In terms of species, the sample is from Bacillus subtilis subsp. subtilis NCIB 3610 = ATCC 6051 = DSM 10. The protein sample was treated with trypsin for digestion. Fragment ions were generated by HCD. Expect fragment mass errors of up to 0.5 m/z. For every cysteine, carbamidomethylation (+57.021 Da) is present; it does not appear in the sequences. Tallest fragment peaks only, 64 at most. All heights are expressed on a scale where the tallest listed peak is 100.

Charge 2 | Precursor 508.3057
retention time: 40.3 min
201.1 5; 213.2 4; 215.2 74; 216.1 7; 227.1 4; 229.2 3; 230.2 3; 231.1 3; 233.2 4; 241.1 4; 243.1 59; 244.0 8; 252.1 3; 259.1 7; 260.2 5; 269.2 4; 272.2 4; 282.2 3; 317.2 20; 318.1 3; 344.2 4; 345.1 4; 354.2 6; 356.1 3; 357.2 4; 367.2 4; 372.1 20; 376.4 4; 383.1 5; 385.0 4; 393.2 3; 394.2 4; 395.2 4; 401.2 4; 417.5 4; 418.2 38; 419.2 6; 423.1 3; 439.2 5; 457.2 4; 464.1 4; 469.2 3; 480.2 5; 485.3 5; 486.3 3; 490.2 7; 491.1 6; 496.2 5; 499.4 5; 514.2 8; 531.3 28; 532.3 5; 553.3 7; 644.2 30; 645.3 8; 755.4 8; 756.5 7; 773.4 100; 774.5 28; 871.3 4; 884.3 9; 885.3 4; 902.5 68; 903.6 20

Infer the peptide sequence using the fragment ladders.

At charge 2+, a precursor m/z of 508.3057 gives a neutral mass of 1014.597 Da.

y ions: C-terminus first, starting mass water plus a proton (19.018):
y2 260.2: +241.2 = a mass that would fit K/Q + L/I
y3 317.2: +57.0 = G
y4 418.2: +101.0 = T
y5 531.3: +113.1 = L/I
y6 644.2: +112.9 = L/I
y7 773.4: +129.2 = E
y8 902.5: +129.1 = E
Last y -> MH+ (whole peptide): 113.1 = L/I

b ladder, read from the N-terminal end, beginning with a proton (1.007):
b2 243.1: +242.1 = a mass that would fit E + L/I, or K/Q + N
b3 372.1: +129.0 = E
b4 485.3: +113.2 = L/I

From these steps alone: LEELLTG[241.2]. Read L as L or I.

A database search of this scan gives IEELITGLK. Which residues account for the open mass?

The gap of 241.2 is LK, calculated 241.179.
The peptide's calculated mass is 1014.596 Da.

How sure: 0.99
Identified fragments:
215.2	a2
243.1	b2
260.2	y2
317.2	y3
344.2	a3
354.2	b3-H2O
372.1	b3
401.2	y4-NH3
418.2	y4
419.2	y4 13C
457.2	a4
485.3	b4
531.3	y5
532.3	y5 13C
644.2	y6
645.3	y6 13C
755.4	y7-H2O
773.4	y7
774.5	y7 13C
902.5	y8
903.6	y8 13C